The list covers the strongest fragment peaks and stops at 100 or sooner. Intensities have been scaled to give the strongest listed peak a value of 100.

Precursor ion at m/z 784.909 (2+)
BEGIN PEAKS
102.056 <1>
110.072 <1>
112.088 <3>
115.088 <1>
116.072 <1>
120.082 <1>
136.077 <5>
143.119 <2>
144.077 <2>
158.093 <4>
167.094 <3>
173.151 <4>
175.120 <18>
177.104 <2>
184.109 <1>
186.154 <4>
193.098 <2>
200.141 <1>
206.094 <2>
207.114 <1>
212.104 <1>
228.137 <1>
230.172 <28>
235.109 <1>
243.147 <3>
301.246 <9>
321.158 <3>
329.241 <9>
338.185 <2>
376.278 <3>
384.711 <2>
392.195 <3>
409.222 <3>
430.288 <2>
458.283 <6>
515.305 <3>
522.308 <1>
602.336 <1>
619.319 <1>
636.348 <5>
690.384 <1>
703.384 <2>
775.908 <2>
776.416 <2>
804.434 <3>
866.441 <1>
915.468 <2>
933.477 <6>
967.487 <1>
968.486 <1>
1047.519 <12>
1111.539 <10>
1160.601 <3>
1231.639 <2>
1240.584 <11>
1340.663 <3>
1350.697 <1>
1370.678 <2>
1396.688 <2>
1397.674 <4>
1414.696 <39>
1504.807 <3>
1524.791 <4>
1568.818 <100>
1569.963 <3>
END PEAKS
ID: (tmt)-VEGSTTENIAYR
Estimated confidence: confident
Modifications: a TMT 6/10/11-plex tag on the N-terminus; Monoisotopic mass: 1567.8045 Da; Bond coverage: 11 of 11; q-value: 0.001; Species: Cupriavidus necator; Measured neutral mass: 1567.803 Da
Fragment assignments: 1568.818 = precursor | 230.172 = intact tag | 175.120 = y1 | 1047.519 = b8 | 1240.584 = y11 | 1111.539 = y10 | 301.246 = a1 | 329.241 = b1 | 933.477 = b7 | 458.283 = b2 | 136.077 = imm(Y) | 636.348 = y5 | 158.093 = y1-NH3 | 1160.601 = b9 | 804.434 = b6 | 515.305 = b3 | 321.158 = y2-NH3 | 392.195 = y3-NH3 | 409.222 = y3 | 112.088 = imm(R-NH3) | 1231.639 = b10 | 915.468 = b7-H2O | 703.384 = b5 | 776.416 = precursor-H2O++ isotope | 775.908 = precursor-H2O++ | 338.185 = y2 | 430.288 = a2 | 102.056 = imm(E) | 866.441 = y7 | 602.336 = b4 | 968.486 = y8 isotope | 522.308 = y4 | 619.319 = y5-NH3 | 967.487 = y8

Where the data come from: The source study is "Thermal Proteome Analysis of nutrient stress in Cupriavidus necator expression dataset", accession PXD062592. Species sampled: Cupriavidus necator H16. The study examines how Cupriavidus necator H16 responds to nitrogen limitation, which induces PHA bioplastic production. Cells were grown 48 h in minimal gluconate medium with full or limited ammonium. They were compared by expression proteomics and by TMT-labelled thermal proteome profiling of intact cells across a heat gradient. Conditions of this sample: strain: H16; material: cells. enzyme=trypsin. Instrument used: Q Exactive. Fragments with a clear isotope pattern were recalculated as singly charged ions.